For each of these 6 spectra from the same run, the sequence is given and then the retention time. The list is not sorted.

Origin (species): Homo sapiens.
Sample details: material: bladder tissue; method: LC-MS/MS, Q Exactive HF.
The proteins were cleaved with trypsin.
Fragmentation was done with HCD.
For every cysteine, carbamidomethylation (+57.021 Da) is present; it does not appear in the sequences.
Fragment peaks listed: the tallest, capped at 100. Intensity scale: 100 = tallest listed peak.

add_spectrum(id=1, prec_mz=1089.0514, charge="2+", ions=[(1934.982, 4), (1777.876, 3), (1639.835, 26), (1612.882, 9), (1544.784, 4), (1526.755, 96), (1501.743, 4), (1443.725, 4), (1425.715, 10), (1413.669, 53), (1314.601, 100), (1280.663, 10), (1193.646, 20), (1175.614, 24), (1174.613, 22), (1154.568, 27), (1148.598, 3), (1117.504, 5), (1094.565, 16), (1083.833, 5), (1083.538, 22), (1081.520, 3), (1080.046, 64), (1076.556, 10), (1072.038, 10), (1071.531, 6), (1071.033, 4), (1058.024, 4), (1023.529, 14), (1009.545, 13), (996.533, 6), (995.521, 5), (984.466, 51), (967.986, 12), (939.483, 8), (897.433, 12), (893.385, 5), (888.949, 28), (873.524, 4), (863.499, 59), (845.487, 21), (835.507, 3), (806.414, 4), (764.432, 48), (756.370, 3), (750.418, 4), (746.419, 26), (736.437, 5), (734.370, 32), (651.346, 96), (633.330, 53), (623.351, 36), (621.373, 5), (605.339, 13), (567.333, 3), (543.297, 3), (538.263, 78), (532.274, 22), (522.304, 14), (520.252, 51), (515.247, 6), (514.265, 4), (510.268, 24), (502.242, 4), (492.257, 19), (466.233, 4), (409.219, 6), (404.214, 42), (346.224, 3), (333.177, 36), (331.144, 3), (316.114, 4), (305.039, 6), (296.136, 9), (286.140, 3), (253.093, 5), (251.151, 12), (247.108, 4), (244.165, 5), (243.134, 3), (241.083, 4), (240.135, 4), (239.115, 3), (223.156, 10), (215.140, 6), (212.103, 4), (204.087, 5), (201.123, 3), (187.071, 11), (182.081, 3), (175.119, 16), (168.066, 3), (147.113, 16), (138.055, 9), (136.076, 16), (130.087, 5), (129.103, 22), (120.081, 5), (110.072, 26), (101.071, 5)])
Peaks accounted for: 147.113 -> y1 +K, 333.177 -> y3 +GE, 404.214 -> y4 +A, 532.274 -> y5 +Q, 734.370 -> y7 +TT, 897.433 -> y8 +Y, 984.466 -> y9 +S, 1083.538 -> y10 +V, 1154.568 -> y11 +A, 1314.601 -> y12 +C, 1413.669 -> y13 +V, 1526.755 -> y14 +L, 1639.835 -> y15 +I, 888.949 -> y16++ +H, 939.483 -> y17++ +T, 1934.982 -> y18 +G, 967.986 -> y18++, 243.134 -> b2 +EI, 538.263 -> b5 +GTH, 651.346 -> b6 +I, 764.432 -> b7 +L, 863.499 -> b8 +V, 1023.529 -> b9 +C, 1094.565 -> b10 +A, 1193.646 -> b11 +V, 1280.663 -> b12 +S, 1443.725 -> b13 +Y, 1544.784 -> b14 +T, 129.103 -> y1-H2O, 130.087 -> y1-NH3, 514.265 -> y5-H2O, 515.247 -> y5-NH3, 520.252 -> b5-H2O, 746.419 -> b7-H2O, 845.487 -> b8-H2O, 1076.556 -> b10-H2O, 1425.715 -> b13-H2O, 215.140 -> a2, 510.268 -> a5, 623.351 -> a6, 736.437 -> a7, 835.507 -> a8, 1080.046 -> precursor-H2O++, 187.071 -> internal GE, 223.156 -> internal HI-CO, 239.115 -> internal TH, 251.151 -> internal HI, 296.136 -> internal GTH, 331.144 -> internal VCA, 409.219 -> internal IGTH, 101.071 -> imm(Q), 110.072 -> imm(H), 136.076 -> imm(Y)
Top hit: EIGTHILVCAVSYTTQAGEK, secure
Retention time: 77.4 min

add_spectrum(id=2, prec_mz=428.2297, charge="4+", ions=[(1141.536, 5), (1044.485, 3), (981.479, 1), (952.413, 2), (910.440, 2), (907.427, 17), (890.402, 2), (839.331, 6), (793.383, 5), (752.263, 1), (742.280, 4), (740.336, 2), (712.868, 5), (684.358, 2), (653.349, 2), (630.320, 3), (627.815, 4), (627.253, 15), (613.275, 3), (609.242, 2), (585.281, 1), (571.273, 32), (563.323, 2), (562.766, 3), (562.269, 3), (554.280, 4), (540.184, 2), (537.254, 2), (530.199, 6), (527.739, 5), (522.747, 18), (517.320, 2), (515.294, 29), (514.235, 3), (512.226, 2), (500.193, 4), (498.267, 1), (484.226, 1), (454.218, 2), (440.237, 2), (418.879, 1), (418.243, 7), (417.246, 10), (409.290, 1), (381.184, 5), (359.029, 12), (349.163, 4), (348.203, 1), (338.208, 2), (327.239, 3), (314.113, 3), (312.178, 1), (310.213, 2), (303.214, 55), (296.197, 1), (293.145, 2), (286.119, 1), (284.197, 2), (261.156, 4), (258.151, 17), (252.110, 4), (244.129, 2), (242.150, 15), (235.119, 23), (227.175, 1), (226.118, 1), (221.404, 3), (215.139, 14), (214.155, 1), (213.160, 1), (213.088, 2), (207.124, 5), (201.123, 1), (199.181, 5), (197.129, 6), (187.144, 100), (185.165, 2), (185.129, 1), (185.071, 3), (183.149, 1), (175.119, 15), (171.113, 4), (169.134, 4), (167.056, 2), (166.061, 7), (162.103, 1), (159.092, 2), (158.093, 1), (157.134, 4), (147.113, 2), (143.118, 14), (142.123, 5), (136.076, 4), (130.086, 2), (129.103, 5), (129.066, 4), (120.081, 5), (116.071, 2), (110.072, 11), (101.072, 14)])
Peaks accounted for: 175.119 -> y1 +R, 303.214 -> y2 +K, 418.243 -> y3 +D, 515.294 -> y4 +P, 258.151 -> y4++, 630.320 -> y5 +D, 793.383 -> y6 +Y, 907.427 -> y7 +N, 454.218 -> y7++, 1044.485 -> y8 +H, 522.747 -> y8++, 1141.536 -> y9 +P, 571.273 -> y9++, 381.184 -> y9+++, 627.815 -> y10++ +L, 418.879 -> y10+++, 684.358 -> y11++ +L, 712.868 -> y12++ +G, 215.139 -> b2 +TL, 158.093 -> y1-NH3, 498.267 -> y4-NH3, 890.402 -> y7-NH3, 514.235 -> y8-NH3++, 562.269 -> y9-H2O++, 562.766 -> y9-NH3++, 197.129 -> b2-H2O, 187.144 -> a2, 101.072 -> internal AG-CO, 129.066 -> internal AG, 143.118 -> internal GL-CO, 157.134 -> internal LA-CO, 171.113 -> internal GL, 185.129 -> internal LA, 199.181 -> internal LL-CO, 207.124 -> internal PH-CO, 213.088 -> internal DP, 227.175 -> internal LL, 235.119 -> internal PH, 242.150 -> internal LAG, 244.129 -> internal DK, 252.110 -> internal HN, 284.197 -> internal GLL, 348.203 -> internal LPH, 349.163 -> internal PHN, 512.226 -> internal PHNY, 530.199 -> internal HNYD, 627.253 -> internal PHNYD, 110.072 -> imm(H), 136.076 -> imm(Y)
Top hit: TLAGLLPHNYDPDKR, secure
Retention time: 56.0 min

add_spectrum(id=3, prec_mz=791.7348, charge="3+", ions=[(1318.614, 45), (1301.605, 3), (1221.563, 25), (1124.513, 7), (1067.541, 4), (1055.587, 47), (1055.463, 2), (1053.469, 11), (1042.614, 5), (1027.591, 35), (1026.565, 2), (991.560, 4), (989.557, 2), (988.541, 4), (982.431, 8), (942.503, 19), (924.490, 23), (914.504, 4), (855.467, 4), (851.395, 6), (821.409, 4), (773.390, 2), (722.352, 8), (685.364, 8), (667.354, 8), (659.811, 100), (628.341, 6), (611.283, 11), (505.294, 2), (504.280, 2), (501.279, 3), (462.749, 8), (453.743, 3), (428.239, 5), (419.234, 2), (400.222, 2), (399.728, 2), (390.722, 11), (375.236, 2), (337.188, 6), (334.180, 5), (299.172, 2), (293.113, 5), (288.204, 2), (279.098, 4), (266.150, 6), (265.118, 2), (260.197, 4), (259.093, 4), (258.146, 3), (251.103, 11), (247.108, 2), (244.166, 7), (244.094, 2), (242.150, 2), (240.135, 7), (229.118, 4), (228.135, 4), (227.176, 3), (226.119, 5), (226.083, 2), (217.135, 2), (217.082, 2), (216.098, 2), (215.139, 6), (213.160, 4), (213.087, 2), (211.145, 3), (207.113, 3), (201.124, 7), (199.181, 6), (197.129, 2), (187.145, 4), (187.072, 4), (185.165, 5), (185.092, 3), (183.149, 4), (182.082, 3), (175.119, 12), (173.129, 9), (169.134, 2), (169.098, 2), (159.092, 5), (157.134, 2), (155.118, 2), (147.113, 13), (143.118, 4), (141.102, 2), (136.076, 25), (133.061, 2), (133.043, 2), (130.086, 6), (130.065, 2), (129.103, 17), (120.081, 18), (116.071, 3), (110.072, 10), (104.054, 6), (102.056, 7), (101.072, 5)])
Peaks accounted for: 175.119 -> y1 +R, 288.204 -> y2 +L, 375.236 -> y3 +S, 504.280 -> y4 +E, 722.352 -> y6 +SM, 851.395 -> y7 +E, 982.431 -> y8 +M, 1053.469 -> y9 +A, 1124.513 -> y10 +A, 1221.563 -> y11 +P, 611.283 -> y11++, 1318.614 -> y12 +P, 659.811 -> y12++, 501.279 -> b5, 685.364 -> b7 +PS, 399.728 -> b8++ +L, 855.467 -> b9 +G, 428.239 -> b9++, 942.503 -> b10 +S, 1055.587 -> b11 +L, 667.354 -> b7-H2O, 334.180 -> b7-H2O++, 390.722 -> b8-H2O++, 419.234 -> b9-H2O++, 924.490 -> b10-H2O, 462.749 -> b10-H2O++, 914.504 -> a10, 1027.591 -> a11, 141.102 -> internal PA-CO, 169.098 -> internal PA, 173.129 -> internal VT-CO, 183.149 -> internal LP-CO, 185.092 -> internal PS, 201.124 -> internal VT, 211.145 -> internal LP, 217.082 -> internal ES, 240.135 -> internal PAA, 258.146 -> internal SLG, 266.150 -> internal PPA, 337.188 -> internal PPAA, 102.056 -> imm(E), 104.054 -> imm(M)
Top hit: RVTSGPSLGSLPPAAMESMESLR, secure
Retention time: 83.2 min

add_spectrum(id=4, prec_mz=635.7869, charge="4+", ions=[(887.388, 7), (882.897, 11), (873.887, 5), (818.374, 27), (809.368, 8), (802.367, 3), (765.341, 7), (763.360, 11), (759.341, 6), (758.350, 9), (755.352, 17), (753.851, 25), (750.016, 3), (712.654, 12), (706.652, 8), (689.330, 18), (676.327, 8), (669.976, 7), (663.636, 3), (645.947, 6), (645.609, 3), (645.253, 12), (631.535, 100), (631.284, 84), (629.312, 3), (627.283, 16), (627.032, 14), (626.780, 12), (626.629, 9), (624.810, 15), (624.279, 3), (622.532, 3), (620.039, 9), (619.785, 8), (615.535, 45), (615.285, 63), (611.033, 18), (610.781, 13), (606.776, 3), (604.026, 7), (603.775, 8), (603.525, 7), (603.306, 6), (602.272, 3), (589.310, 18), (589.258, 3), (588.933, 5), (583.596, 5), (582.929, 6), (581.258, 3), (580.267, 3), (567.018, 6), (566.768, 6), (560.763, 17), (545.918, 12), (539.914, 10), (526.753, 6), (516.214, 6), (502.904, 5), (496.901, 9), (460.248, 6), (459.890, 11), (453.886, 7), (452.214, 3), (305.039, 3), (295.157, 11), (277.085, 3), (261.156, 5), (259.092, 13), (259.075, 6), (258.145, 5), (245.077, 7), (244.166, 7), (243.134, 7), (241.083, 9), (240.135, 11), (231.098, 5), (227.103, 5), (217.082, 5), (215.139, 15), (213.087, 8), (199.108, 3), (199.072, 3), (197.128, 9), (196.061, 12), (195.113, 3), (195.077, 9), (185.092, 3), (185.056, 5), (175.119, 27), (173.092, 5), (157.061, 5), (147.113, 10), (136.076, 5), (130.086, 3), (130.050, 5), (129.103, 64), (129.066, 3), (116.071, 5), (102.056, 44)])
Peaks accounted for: 175.119 -> y1 +R, 589.310 -> y6, 295.157 -> y6++, 560.763 -> y10++, 624.810 -> y11++ +K, 689.330 -> y12++ +E, 459.890 -> y12+++, 753.851 -> y13++ +E, 502.904 -> y13+++, 818.374 -> y14++ +E, 545.918 -> y14+++, 882.897 -> y15++ +E, 588.933 -> y15+++, 626.629 -> y16+++ +L, 712.654 -> y18+++ +EE, 755.352 -> y19+++ +K, 566.768 -> y19++++, 603.525 -> y20++++ +M[+15.9949], 277.085 -> b2 +EM[+15.9949], 809.368 -> y14-H2O++, 873.887 -> y15-H2O++, 213.087 -> b2-CH4SO, 259.075 -> b2-H2O, 516.214 -> b4-H2O, 645.253 -> b5-H2O, 887.388 -> b7-H2O, 102.056 -> a1, 619.785 -> precursor-CH4SO++++, 631.284 -> precursor-H2O++++, 631.535 -> precursor-NH3++++, 215.139 -> internal EL-CO, 217.082 -> internal ED-CO, 231.098 -> internal EE-CO, 240.135 -> internal KE-H2O, 241.083 -> internal EE-H2O, 243.134 -> internal EL, 245.077 -> internal ED, 258.145 -> internal KE, 259.092 -> internal EE, 567.018 -> y19++++ 13C, 603.775 -> y20++++ 13C, 604.026 -> y20++++ 13C2, 620.039 -> precursor-CH4SO++++ 13C
Top hit: EM[+15.9949]KEELEEEEKMREDGGGKDR, secure
Retention time: 30.3 min

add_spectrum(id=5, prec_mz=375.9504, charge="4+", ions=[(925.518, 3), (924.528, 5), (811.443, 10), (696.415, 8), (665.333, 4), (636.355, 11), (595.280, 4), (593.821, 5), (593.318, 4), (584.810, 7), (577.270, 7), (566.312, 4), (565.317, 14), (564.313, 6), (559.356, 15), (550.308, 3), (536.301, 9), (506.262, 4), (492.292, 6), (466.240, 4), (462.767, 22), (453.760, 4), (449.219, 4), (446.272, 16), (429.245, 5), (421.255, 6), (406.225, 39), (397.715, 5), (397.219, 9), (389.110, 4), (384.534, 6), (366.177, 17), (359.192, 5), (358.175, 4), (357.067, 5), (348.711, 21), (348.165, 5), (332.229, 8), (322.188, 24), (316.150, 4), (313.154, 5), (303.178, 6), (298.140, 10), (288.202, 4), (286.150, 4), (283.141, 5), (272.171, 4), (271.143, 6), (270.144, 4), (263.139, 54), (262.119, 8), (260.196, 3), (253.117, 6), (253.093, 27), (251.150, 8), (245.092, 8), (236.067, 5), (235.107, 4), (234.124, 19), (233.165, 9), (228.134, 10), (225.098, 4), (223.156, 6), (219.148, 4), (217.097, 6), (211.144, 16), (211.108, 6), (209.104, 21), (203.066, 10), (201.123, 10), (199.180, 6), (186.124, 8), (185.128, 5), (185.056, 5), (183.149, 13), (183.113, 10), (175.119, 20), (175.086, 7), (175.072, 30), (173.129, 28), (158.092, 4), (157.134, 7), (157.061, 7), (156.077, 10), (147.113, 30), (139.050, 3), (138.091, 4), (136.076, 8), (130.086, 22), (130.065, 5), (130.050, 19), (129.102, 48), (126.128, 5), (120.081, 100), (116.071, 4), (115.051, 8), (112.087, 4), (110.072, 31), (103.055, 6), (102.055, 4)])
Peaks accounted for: 147.113 -> y1 +K, 332.229 -> y3 +GK, 446.272 -> y4 +N, 559.356 -> y5 +I, 696.415 -> y6 +H, 348.711 -> y6++, 811.443 -> y7 +D, 406.225 -> y7++, 924.528 -> y8 +L, 462.767 -> y8++, 536.301 -> y9++ +F, 593.318 -> y10++ +N, 203.066 -> b2 +DS, 316.150 -> b3 +I, 129.102 -> y1-H2O, 130.086 -> y1-NH3, 429.245 -> y4-NH3, 397.219 -> y7-H2O++, 397.715 -> y7-NH3++, 453.760 -> y8-H2O++, 584.810 -> y10-NH3++, 185.056 -> b2-H2O, 298.140 -> b3-H2O, 175.072 -> a2, 366.177 -> internal LDH, 110.072 -> imm(H), 120.081 -> imm(F), 593.821 -> y10++ 13C
Top hit: DSINFLDHINGKK, secure
Retention time: 56.9 min

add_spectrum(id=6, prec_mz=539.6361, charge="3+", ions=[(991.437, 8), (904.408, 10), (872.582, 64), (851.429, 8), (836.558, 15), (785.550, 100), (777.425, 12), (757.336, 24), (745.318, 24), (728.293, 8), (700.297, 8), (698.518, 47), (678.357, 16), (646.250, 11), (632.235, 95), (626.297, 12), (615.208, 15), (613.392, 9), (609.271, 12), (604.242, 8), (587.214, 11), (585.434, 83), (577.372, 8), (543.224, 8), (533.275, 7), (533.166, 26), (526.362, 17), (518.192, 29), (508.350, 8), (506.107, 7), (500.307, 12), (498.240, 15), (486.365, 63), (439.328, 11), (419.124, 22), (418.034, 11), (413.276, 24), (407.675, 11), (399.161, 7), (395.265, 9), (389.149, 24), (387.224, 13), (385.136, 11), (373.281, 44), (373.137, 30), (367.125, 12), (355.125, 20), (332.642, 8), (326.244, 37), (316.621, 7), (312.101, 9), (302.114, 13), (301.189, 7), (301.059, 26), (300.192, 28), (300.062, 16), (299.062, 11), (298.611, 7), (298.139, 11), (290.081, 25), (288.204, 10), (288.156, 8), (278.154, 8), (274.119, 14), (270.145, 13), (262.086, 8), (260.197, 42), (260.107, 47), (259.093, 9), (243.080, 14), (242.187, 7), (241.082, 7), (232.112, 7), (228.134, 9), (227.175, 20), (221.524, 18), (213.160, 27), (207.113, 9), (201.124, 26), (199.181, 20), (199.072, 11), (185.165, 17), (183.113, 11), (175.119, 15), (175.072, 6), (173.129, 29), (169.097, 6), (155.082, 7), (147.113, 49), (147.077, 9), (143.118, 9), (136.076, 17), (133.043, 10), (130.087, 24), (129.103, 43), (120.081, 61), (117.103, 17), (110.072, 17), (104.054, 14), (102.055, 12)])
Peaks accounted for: 147.113 -> y1 +K, 260.197 -> y2 +L, 373.281 -> y3 +L, 486.365 -> y4 +L, 585.434 -> y5 +V, 698.518 -> y6 +L, 785.550 -> y7 +S, 872.582 -> y8 +S, 260.107 -> b2 +VC, 389.149 -> b3 +E, 518.192 -> b4 +E, 632.235 -> b5 +N, 745.318 -> b6 +L, 129.103 -> y1-H2O, 130.087 -> y1-NH3, 242.187 -> y2-H2O, 615.208 -> b5-NH3, 728.293 -> b6-NH3, 232.112 -> a2, 604.242 -> a5, 270.145 -> internal LSS-H2O, 288.156 -> internal LSS, 300.192 -> internal SLV, 326.244 -> internal LVL, 355.125 -> internal EEN-H2O, 373.137 -> internal EEN, 387.224 -> internal SSLV, 413.276 -> internal SLVL, 419.124 -> internal CEE, 439.328 -> internal LVLL, 533.166 -> internal CEEN, 102.055 -> imm(E), 133.043 -> imm(C(cam))
Top hit: VCEENLSSLVLLLK, secure
Retention time: 102.0 min